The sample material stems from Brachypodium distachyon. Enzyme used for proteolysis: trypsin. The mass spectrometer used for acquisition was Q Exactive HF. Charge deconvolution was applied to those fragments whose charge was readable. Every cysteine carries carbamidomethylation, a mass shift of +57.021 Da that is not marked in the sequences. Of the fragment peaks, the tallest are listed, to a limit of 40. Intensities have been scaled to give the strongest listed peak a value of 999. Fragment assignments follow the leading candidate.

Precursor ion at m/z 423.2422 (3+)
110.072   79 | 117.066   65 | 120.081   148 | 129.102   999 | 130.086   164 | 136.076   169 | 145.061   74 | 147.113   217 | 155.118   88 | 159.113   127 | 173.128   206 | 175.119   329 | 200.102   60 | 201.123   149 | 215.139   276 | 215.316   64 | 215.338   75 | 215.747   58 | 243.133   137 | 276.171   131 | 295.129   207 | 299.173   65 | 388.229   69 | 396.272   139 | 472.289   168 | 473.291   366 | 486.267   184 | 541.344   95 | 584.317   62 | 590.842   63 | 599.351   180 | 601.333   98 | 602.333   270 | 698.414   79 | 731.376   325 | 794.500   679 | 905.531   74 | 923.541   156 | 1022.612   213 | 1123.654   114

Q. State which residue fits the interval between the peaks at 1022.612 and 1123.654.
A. It works out to 101.042, which fits threonine (T) (residue mass 101.048).

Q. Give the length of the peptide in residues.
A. Length: 12 residues.

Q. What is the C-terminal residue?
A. That is arginine (R).

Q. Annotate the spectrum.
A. 117.066 a2; 145.061 b2; 175.119 y1; 541.344 y5; 590.842 y11(2+); 794.500 y7; 905.531 y8-H2O; 923.541 y8; 1022.612 y9; 1123.654 y10

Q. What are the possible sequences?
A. {"SGTVEPRPGVLR": 0.99}

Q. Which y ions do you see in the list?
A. y1, y5, y7, y8, y9, y10 and y11.